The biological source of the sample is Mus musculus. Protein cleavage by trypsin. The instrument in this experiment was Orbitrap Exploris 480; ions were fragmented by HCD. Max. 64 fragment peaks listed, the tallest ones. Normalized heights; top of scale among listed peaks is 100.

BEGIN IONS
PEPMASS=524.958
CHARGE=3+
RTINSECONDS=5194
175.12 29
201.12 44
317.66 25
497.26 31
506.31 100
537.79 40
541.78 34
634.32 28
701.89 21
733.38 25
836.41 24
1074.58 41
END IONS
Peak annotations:
  175.12 y1
  497.26 y4
  634.32 y5
  317.66 y5++
  733.38 y6
  1074.58 y9
  537.79 y9++
  701.89 y12++
Top candidate: AVNTILDLVHHANR, probability 90%
Modifications: none
Bond coverage: 6 of 13
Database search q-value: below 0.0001
From protein: Probable cysteine--tRNA ligase, mitochondrial (Cars2, Q8BYM8)
Measured neutral mass: 1571.852 Da
Residues whose order the peaks leave open: A1-V2, N3-I5, L6-L8, H11-N13